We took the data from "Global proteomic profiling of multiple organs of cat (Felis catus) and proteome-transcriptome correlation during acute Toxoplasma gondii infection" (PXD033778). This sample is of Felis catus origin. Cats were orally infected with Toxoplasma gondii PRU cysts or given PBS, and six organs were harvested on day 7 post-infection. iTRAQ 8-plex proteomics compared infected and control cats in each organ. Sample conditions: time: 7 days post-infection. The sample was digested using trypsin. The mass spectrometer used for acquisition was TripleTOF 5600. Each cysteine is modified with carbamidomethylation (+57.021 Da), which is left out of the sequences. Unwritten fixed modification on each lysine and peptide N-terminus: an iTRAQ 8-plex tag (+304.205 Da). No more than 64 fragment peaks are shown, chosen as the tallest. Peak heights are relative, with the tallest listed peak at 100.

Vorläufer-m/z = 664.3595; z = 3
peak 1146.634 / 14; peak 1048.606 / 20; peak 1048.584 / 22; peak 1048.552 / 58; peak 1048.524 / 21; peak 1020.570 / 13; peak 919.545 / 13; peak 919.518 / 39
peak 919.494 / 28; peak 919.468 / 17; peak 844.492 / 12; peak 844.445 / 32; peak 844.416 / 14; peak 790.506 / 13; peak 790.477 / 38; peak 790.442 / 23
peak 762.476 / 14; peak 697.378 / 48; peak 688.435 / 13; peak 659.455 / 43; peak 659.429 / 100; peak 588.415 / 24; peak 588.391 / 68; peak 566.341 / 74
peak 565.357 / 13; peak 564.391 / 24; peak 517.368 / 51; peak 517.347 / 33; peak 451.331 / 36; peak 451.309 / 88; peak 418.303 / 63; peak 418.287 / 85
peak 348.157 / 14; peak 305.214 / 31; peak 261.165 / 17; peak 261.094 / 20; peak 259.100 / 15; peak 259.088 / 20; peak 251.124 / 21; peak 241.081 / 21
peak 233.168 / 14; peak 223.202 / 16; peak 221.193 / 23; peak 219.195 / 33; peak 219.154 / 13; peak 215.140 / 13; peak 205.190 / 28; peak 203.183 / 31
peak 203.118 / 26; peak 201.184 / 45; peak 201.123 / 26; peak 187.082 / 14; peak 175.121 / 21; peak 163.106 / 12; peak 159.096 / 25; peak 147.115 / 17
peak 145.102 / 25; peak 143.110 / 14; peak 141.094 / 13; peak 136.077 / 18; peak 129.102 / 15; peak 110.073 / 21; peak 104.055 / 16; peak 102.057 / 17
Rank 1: LVAAMEEVFMDK
How sure: secure, 99%
PTMs: only the fixed ones | Elemental formula: C75[13C]14H147N19[15N]2O25S2 | Calculated monoisotopic mass: 1990.0729 Da | Mass error: -8.1 ppm | Order not fixed by the main ion series: none
Assigned peaks: {"imm(M)": 104.055, "b1": 418.303, "y1": 451.309, "b2": 517.368, "y2": 566.341, "b3": 588.391, "b4": 659.429, "y3": 697.378, "a5": 762.476, "b5": 790.477, "y4": 844.445, "b6": 919.518, "b7": 1048.552}